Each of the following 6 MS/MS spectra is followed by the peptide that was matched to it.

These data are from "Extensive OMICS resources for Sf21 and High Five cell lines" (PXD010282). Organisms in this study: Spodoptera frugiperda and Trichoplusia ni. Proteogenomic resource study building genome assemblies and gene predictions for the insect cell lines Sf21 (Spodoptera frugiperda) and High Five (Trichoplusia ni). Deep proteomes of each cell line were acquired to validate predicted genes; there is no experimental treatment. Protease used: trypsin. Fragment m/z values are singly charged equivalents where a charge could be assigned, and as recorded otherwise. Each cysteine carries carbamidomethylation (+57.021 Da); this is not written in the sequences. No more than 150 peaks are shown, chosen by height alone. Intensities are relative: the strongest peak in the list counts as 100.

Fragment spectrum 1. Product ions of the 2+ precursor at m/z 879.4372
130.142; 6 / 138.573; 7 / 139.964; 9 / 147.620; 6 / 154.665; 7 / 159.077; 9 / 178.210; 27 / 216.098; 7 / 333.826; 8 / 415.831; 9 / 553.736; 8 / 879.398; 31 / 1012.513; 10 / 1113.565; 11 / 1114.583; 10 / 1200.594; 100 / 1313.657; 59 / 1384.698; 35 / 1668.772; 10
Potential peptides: {"SASQALSTSEHEELIR": "90%"}
Modified residues: none; Precursor mass error: +0.4 ppm; Order not fixed by the main ion series: S1-A2, S3-Q4, S9-R16
Annotated peaks: 159.077 b2, 216.098 internal-SQ, 1012.513 y8, 1113.565 y9, 1200.594 y10, 1313.657 y11, 1384.698 y12

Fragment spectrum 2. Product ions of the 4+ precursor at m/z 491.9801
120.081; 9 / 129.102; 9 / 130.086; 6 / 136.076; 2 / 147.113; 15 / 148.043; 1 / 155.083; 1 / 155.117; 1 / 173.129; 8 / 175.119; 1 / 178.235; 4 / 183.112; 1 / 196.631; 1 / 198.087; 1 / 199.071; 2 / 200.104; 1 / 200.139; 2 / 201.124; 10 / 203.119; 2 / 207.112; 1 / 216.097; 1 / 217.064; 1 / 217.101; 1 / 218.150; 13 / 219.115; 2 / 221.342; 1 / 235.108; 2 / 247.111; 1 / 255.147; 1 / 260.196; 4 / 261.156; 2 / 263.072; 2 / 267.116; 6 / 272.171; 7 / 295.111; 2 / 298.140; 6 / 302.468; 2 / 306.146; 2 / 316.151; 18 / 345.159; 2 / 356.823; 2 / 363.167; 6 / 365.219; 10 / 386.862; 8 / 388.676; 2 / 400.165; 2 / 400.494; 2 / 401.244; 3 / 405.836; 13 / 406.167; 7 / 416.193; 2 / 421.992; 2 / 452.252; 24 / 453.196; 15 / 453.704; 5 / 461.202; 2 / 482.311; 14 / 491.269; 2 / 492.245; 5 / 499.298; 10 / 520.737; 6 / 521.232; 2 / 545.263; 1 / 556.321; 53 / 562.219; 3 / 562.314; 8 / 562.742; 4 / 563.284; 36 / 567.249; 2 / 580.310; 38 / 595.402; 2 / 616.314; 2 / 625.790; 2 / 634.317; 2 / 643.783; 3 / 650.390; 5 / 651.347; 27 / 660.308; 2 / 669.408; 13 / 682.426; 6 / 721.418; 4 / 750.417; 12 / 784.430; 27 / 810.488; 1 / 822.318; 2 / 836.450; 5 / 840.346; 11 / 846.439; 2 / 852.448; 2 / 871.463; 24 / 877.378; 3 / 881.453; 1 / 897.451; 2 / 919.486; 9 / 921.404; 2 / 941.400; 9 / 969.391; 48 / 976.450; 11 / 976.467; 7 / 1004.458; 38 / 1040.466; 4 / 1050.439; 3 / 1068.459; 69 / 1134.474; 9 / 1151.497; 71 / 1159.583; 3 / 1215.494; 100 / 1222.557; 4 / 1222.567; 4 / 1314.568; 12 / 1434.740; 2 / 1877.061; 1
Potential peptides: {"M(ox)FVDHGHEVM(ox)VAQSFAK": "99%"}
Modified residues: oxidation on M1 and oxidation on M10; Precursor mass error: -0.4 ppm; Order not fixed by the main ion series: M1-F2, V3-H7
Annotated peaks: 120.081 Imm-F, 129.102 y1-H2O, 130.086 y1-NH3, 147.113 y1, 183.112 y3++, 198.087 internal-QS-H2O, 200.104 internal-AQ, 200.139 y2-H2O, 201.124 y2-NH3, 207.112 internal-SF-CO, 216.097 internal-QS, 218.150 y2, 219.115 internal-FA, 235.108 internal-SF, 247.111 internal-VM(ox), 267.116 a2, 295.111 b2, 306.146 internal-SFA, 345.159 internal-QSF-H2O, 356.823 b9+++, 363.167 internal-QSF, 365.219 y3, 405.836 b10+++, 406.167 b10+++ M+1, 452.252 y4, 563.284 y10++, 580.310 y5, 634.317 y6-NH3, 651.347 y6, 750.417 y7, 840.346 b7, 897.451 y8, 941.400 a8, 969.391 b8, 1004.458 b9-CH4SO, 1040.466 a9, 1050.439 b9-H2O, 1068.459 b9, 1151.497 b10-CH4SO, 1215.494 b10, 1314.568 b11

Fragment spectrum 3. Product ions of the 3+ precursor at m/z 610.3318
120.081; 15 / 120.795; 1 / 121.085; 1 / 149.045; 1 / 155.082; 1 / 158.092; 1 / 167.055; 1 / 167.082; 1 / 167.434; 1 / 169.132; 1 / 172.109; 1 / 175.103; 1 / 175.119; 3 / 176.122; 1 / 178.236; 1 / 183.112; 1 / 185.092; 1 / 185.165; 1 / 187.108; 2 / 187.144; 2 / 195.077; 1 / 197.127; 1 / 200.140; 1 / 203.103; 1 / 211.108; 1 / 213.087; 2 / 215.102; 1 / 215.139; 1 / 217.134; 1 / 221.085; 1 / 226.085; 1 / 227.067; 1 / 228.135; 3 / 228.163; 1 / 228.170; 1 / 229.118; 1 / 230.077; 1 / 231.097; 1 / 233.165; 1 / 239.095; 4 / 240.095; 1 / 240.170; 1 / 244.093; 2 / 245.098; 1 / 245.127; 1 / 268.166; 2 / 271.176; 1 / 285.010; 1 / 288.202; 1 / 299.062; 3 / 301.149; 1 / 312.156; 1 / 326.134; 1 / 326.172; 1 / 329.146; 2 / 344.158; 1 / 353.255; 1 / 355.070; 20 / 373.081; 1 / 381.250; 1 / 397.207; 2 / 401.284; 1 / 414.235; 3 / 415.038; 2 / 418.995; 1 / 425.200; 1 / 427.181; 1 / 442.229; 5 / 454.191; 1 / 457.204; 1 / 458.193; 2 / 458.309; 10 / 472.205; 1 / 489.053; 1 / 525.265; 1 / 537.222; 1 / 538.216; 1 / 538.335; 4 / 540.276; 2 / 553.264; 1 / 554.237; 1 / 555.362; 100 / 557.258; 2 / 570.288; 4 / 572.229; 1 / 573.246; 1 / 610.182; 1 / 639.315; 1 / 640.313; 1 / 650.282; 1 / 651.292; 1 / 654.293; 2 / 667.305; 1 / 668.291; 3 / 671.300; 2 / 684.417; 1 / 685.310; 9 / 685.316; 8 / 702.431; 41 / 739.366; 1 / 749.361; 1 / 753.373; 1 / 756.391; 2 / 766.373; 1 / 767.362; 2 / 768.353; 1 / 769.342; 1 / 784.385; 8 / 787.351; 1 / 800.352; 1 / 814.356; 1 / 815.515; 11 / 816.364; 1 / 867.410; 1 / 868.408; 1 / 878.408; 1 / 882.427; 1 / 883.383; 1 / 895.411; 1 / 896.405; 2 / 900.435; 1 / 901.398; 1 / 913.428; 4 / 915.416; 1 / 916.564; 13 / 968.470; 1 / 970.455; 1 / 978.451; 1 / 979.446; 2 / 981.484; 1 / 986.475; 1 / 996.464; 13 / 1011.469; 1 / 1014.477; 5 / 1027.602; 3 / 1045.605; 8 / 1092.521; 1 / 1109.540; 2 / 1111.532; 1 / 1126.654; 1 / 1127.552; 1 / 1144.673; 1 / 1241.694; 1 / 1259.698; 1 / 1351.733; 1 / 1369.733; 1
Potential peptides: {"LNDVQDVETLFPGLLR": "99%"}
Modified residues: none; Precursor mass error: +0.3 ppm; Order not fixed by the main ion series: L1-N2, D3-V4
Annotated peaks: 120.081 Imm-F, 121.085 Imm-F M+1, 155.082 internal-PG, 158.092 y1-NH3, 175.119 y1, 176.122 y1 M+1, 187.108 internal-DV-CO, 187.144 internal-TL-CO, 197.127 internal-TL-H2O, 200.140 a2, 203.103 internal-ET-CO, 211.108 b2-NH3, 213.087 internal-ET-H2O, 215.102 internal-DV, 215.139 internal-TL, 217.134 internal-FP-CO, 228.135 b2, 229.118 internal-VE, 230.077 internal-ND, 231.097 internal-ET, 244.093 internal-QD, 245.098 internal-QD M+1, 245.127 internal-FP, 268.166 internal-PGL, 271.176 y2-NH3, 288.202 y2, 326.134 b3-NH3, 329.146 internal-NDV, 381.250 internal-PGLL, 401.284 y3, 414.235 a4, 425.200 b4-NH3, 442.229 b4, 457.204 internal-NDVQ, 458.309 y4, 472.205 internal-QDVE, 538.335 y5-NH3, 553.264 b5-NH3, 555.362 y5, 570.288 b5, 667.305 b6-H2O, 668.291 b6-NH3, 685.316 b6, 702.431 y6, 756.391 a7, 766.373 b7-H2O, 767.362 b7-NH3, 784.385 b7, 815.515 y7, 895.411 b8-H2O, 896.405 b8-NH3, 913.428 b8, 916.564 y8, 986.475 a9, 996.464 b9-H2O, 1014.477 b9, 1027.602 y9-H2O, 1045.605 y9, 1109.540 b10-H2O, 1126.654 y10-H2O, 1127.552 b10, 1144.673 y10, 1241.694 y11-H2O, 1259.698 y11

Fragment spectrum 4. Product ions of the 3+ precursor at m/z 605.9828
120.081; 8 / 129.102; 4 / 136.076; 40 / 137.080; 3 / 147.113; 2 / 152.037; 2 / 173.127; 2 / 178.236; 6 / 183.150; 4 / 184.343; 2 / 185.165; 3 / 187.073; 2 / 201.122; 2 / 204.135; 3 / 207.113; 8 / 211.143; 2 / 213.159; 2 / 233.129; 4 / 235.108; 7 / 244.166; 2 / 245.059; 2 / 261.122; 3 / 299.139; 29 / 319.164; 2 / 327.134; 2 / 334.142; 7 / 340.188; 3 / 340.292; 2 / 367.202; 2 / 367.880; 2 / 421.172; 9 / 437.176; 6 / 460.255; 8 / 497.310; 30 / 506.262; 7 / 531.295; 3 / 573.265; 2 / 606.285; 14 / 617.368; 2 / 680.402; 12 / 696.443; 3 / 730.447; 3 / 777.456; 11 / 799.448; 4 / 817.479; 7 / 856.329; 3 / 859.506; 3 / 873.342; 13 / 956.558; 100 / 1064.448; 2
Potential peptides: {"YYSFEGIPYAKPPVGK": "90%"}
Modified residues: none; Precursor mass error: +1.2 ppm; Order not fixed by the main ion series: S3-I7, A10-K11, P12-V14
Annotated peaks: 120.081 Imm-F, 129.102 y1-H2O, 136.076 Imm-Y, 137.080 Imm-Y M+1, 147.113 y1, 183.150 internal-IP-CO, 187.073 internal-EG, 204.135 y2, 207.113 internal-SF-CO, 211.143 internal-IP, 235.108 internal-SF, 299.139 a2, 327.134 b2, 334.142 internal-FEG, 421.172 internal-SFEG, 460.255 internal-PYAK, 497.310 y5, 696.443 y7, 859.506 y8, 956.558 y9

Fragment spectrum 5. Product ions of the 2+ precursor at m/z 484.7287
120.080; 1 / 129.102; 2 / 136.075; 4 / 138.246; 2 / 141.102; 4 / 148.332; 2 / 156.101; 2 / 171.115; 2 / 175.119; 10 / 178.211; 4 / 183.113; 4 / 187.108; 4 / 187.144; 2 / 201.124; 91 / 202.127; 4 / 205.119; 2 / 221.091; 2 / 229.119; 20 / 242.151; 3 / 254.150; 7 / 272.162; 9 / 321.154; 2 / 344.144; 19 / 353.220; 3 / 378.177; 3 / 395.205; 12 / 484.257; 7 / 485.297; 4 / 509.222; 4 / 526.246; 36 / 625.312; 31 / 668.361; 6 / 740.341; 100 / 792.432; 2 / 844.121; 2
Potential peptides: {"DIDVMGYR": "99%"}
Modified residues: none; Precursor mass error: -0.5 ppm; Order not fixed by the main ion series: D1-I2, G6-Y7
Annotated peaks: 136.075 Imm-Y, 175.119 y1, 201.124 a2, 202.127 a2 M+1, 221.091 internal-GY, 229.119 b2, 321.154 y2-NH3, 344.144 b3, 378.177 y3-NH3, 395.205 y3, 509.222 y4-NH3, 526.246 y4, 625.312 y5, 740.341 y6

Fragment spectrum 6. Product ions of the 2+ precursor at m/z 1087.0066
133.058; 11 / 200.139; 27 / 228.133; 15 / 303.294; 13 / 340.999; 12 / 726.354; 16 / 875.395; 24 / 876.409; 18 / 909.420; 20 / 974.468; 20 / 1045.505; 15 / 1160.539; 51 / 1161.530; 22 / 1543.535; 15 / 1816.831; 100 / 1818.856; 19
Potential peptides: {"NLEPTSEEIDAVHAEFSER": "90%"}
Modified residues: none; Precursor mass error: +0.7 ppm; Order not fixed by the main ion series: N1-L2, P4-I9, H13-R19
Annotated peaks: 200.139 a2, 228.133 b2, 875.395 y7, 974.468 y8, 1045.505 y9, 1160.539 y10, 1816.831 y16